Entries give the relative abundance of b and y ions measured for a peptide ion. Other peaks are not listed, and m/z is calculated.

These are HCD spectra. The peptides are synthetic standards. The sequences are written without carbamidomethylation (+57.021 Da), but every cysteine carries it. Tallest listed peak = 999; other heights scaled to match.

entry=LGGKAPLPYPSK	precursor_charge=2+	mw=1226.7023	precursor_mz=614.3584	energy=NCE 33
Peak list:
147.113 = 140 = y1 / 171.113 = 70 = b2 / 228.134 = 40 = b3 / 234.145 = 150 = y2
331.198 = 999 = y3 / 356.229 = 190 = b4 / 367.732 = 60 = b8^2 / 427.266 = 360 = b5
494.261 = 70 = y4 / 500.795 = 20 = y9^2 / 524.319 = 50 = b6 / 529.306 = 30 = y10^2
557.816 = 110 = y11^2 / 591.314 = 440 = y5 / 637.403 = 180 = b7 / 704.398 = 50 = y6
734.456 = 20 = b8 / 801.451 = 500 = y7 / 872.488 = 230 = y8 / 897.519 = 190 = b9
1057.604 = 20 = y10 / 1114.625 = 40 = y11
$$$$

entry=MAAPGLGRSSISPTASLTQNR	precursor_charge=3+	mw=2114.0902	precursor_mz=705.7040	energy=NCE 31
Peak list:
175.119 = 20 = y1 / 203.085 = 340 = b2 / 274.122 = 200 = b3 / 289.162 = 10 = y2
417.220 = 30 = y3 / 494.265 = 160 = y9^2 / 518.268 = 230 = y4 / 521.279 = 10 = b11^2
537.781 = 20 = y10^2 / 631.352 = 100 = y5 / 699.364 = 10 = b15^2 / 718.384 = 270 = y6
787.916 = 70 = y15^2 / 789.421 = 190 = y7 / 844.458 = 30 = y16^2 / 872.969 = 160 = y17^2
890.469 = 130 = y8 / 913.975 = 10 = b19^2 / 921.495 = 999 = y18^2 / 928.467 = 10 = b10
957.014 = 260 = y19^2 / 987.522 = 170 = y9 / 992.532 = 150 = y20^2 / 1041.551 = 40 = b11
1074.554 = 60 = y10 / 1128.583 = 90 = b12
$$$$

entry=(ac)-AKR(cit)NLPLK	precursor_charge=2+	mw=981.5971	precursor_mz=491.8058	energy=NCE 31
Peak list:
147.113 = 899 = y1 / 242.150 = 40 = b2 / 260.197 = 110 = y2 / 313.685 = 230 = b5^2
357.250 = 330 = y3 / 362.211 = 749 = b6^2 / 418.753 = 30 = b7^2 / 470.334 = 280 = y4
513.278 = 669 = b4 / 626.362 = 999 = b5 / 723.415 = 40 = b6 / 741.462 = 80 = y6
836.499 = 889 = b7
$$$$

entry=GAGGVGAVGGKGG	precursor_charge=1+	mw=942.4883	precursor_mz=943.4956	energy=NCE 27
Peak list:
342.177 = 270 = b5 / 375.199 = 839 = y5 / 470.236 = 470 = b7 / 474.267 = 599 = y6
545.304 = 310 = y7 / 569.304 = 669 = b8 / 602.326 = 999 = y8 / 701.394 = 200 = y9
758.416 = 200 = y10 / 811.442 = 759 = b11 / 815.437 = 509 = y11 / 868.464 = 320 = b12
$$$$

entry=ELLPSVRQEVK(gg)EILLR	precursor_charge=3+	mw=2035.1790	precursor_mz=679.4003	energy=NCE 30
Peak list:
175.119 = 20 = y1 / 243.134 = 190 = b2 / 356.218 = 30 = b3 / 401.287 = 10 = y3
514.371 = 20 = y4 / 643.414 = 30 = y5 / 699.415 = 30 = y10^2 / 748.949 = 30 = y11^2
792.465 = 50 = y12^2 / 840.991 = 999 = y13^2 / 885.552 = 20 = y6 / 897.533 = 150 = y14^2
$$$$

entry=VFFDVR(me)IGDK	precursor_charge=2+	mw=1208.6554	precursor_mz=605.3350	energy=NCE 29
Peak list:
147.113 = 70 = y1 / 247.144 = 400 = b2 / 262.140 = 10 = y2 / 319.161 = 40 = y3
351.219 = 70 = y6^2 / 394.213 = 30 = b3 / 408.732 = 10 = y7^2 / 432.245 = 50 = y4
482.267 = 430 = y8^2 / 509.239 = 60 = b4 / 555.801 = 689 = y9^2 / 602.362 = 80 = y5
701.430 = 380 = y6 / 778.425 = 40 = b6 / 816.457 = 320 = y7 / 891.509 = 30 = b7
948.530 = 20 = b8 / 963.526 = 999 = y8 / 1063.557 = 100 = b9 / 1110.594 = 160 = y9
$$$$

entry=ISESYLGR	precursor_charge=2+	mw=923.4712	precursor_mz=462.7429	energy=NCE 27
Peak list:
175.119 = 30 = y1 / 201.123 = 200 = b2 / 232.140 = 90 = y2 / 345.224 = 90 = y3
406.201 = 10 = y7^2 / 508.288 = 120 = y4 / 595.320 = 390 = y5 / 724.362 = 619 = y6
811.394 = 999 = y7
$$$$

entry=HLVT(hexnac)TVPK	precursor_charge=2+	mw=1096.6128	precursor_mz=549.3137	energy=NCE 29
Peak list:
147.113 = 70 = y1 / 244.166 = 999 = y2 / 251.150 = 599 = b2 / 343.234 = 20 = y3
350.219 = 120 = b3 / 444.282 = 20 = y4 / 847.477 = 240 = y6 / 854.462 = 50 = b6
960.561 = 130 = y7
$$$$

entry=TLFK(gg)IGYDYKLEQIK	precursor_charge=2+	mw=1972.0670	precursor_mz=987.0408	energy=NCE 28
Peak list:
147.113 = 60 = y1 / 215.139 = 230 = b2 / 260.197 = 110 = y2 / 362.207 = 60 = b3
388.255 = 100 = y3 / 517.298 = 100 = y4 / 604.345 = 310 = b4 / 630.382 = 150 = y5
717.429 = 370 = b5 / 758.477 = 50 = y6 / 806.441 = 220 = y12^2 / 879.975 = 539 = y13^2
913.988 = 110 = b14^2 / 921.540 = 280 = y7 / 937.514 = 90 = b7 / 1036.567 = 200 = y8
1052.541 = 100 = b8 / 1199.631 = 130 = y9 / 1256.652 = 999 = y10 / 1369.736 = 539 = y11
1456.783 = 80 = b11 / 1585.826 = 60 = b12 / 1611.874 = 90 = y12 / 1758.943 = 80 = y13
$$$$

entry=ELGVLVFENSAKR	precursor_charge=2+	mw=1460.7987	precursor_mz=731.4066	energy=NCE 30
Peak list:
175.119 = 110 = y1 / 243.134 = 130 = b2 / 300.155 = 320 = b3 / 303.214 = 20 = y2
374.251 = 20 = y3 / 399.224 = 260 = b4 / 426.222 = 40 = y7^2 / 461.283 = 40 = y4
475.756 = 60 = y8^2 / 512.308 = 170 = b5 / 532.298 = 180 = y9^2 / 575.326 = 120 = y5
581.833 = 70 = y10^2 / 610.343 = 270 = y11^2 / 611.376 = 60 = b6 / 666.885 = 70 = y12^2
704.369 = 220 = y6 / 851.437 = 999 = y7 / 950.505 = 789 = y8 / 1063.589 = 819 = y9
1162.658 = 30 = y10 / 1219.679 = 190 = y11
$$$$

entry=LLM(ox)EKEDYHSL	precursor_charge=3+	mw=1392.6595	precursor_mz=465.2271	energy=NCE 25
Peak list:
110.071 = 40 = Imm-H / 132.102 = 40 = y1 / 219.134 = 60 = y2 / 227.175 = 150 = b2
356.193 = 30 = y3 / 446.214 = 20 = y7^2 / 510.735 = 80 = y8^2 / 584.253 = 999 = y9^2
588.274 = 30 = b9^2 / 631.790 = 180 = b10^2 / 634.283 = 40 = y5 / 640.795 = 889 = y10^2
763.326 = 70 = y6 / 1038.481 = 20 = b8
$$$$

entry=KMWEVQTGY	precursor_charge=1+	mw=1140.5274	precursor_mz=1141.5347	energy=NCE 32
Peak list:
182.081 = 60 = y1 / 239.103 = 80 = y2 / 260.143 = 110 = b2 / 340.150 = 130 = y3
446.222 = 330 = b3 / 468.209 = 110 = y4 / 567.277 = 60 = y5 / 575.265 = 599 = b4
674.333 = 999 = b5 / 802.392 = 430 = b6 / 882.399 = 70 = y7 / 903.439 = 320 = b7
960.461 = 140 = b8
$$$$

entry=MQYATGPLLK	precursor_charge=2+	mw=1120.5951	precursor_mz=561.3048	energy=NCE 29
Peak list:
147.113 = 40 = y1 / 260.106 = 539 = b2 / 260.197 = 40 = y2 / 423.170 = 80 = b3
470.334 = 70 = y4 / 527.355 = 160 = y5 / 628.403 = 220 = y6 / 699.440 = 290 = y7
862.503 = 999 = y8 / 990.562 = 70 = y9
$$$$